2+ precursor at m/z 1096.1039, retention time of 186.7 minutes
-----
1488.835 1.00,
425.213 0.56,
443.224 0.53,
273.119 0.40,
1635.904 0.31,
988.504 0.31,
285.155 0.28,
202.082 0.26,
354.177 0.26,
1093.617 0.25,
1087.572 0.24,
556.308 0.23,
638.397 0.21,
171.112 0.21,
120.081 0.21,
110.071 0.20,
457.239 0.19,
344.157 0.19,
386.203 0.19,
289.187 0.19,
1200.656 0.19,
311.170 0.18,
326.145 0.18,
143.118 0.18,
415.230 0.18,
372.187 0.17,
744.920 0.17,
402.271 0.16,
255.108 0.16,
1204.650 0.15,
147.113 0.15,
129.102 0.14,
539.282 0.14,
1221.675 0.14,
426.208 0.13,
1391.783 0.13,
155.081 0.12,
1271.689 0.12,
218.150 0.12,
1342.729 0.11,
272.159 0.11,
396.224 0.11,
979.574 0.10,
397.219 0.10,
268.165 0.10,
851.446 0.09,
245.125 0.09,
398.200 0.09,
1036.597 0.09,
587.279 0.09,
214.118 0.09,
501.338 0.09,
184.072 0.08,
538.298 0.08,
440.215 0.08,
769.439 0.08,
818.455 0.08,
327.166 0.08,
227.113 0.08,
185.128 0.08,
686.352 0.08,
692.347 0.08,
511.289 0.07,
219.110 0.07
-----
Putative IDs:
- AVNSAIFPGIQGGPLMHVIAAK - near certain
Elemental formula: C100H163N27O26S
Calculated monoisotopic mass: 2190.1983 Da
Explained intensity: 76%
Species: Bordetella bronchiseptica
Measured neutral mass: 2190.193 Da
Order taken from the database: A1-V2, G9-I10, P14-L15
What each peak is: 110.071: imm. H; 120.081: imm. F; 129.102: y1-H2O+; 143.118: a2+; 147.113: y1+; 155.081: int. PG; 171.112: b2+; 184.072: int. NS-H2O; 185.128: int. AI; 202.082: int. NS; 214.118: int. VN; 218.150: y2+; 255.108: int. NSA-H2O; 268.165: int. PGI; 272.159: y3-NH3+; 273.119: int. NSA; 285.155: b3+; 289.187: y3+; 354.177: b4-H2O+; 372.187: b4+; 386.203: int. NSAI; 396.224: int. PGIQ; 402.271: y4+; 415.230: a5+; 425.213: b5-H2O+; 443.224: b5+; 501.338: y5+; 538.298: b6-H2O+; 539.282: b6-NH3+; 556.308: b6+; 638.397: y6+; 686.352: b7-NH3+; 744.920: y15++; 769.439: y7+; 818.455: y16++; 979.574: y9+; 1036.597: y10+; 1093.617: y11+; 1204.650: y12-NH3+; 1221.675: y12+; 1391.783: y14+; 1488.835: y15+; 1635.904: y16+

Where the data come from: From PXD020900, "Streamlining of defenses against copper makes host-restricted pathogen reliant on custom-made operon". The sample analysed here came from Bordetella bronchiseptica. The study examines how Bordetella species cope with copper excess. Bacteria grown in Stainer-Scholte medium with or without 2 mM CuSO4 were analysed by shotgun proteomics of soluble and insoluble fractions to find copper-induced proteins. French press lysis; ultracentrifugation into soluble and insoluble fractions; short SDS-PAGE stacking, one gel slice per sample, in-gel trypsin digestion; nanoLC C18 500 mm, 170 min gradient; Q Exactive HCD top-15 DDA. Sample conditions: material: cells; medium: Stainer-Scholte medium. The peptides come from proteins digested with trypsin. MS used: Q Exactive.